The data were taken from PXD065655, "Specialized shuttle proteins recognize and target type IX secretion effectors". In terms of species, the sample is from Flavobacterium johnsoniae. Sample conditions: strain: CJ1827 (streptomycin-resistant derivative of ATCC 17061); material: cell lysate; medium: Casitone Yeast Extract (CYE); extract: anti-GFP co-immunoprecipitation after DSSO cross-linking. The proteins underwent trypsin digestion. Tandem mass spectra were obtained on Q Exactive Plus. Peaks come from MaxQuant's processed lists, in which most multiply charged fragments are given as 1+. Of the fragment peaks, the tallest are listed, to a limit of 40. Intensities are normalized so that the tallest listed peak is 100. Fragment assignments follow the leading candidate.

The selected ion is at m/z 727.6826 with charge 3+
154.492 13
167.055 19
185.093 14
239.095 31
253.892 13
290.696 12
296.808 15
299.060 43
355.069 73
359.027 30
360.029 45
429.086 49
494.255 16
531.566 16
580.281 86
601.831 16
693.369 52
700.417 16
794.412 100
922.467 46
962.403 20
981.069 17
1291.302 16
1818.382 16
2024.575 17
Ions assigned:
580.281 → y5
693.369 → y6
794.412 → y7
922.467 → y8
962.403 → b8
Best candidate: QWFGQEDAPSLQTLSFNGR
Match probability: 90%
Elemental formula: C97H141N27O31 | Monoisotopic mass: 2180.0287 Da | Mass error: -1.2 ppm | Backbone bonds with an ion: 5 of 18 | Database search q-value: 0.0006 | Precursor neutral mass: 2180.026 Da | Residues whose order the peaks leave open: Q1-A8, P9-L11, S15-R19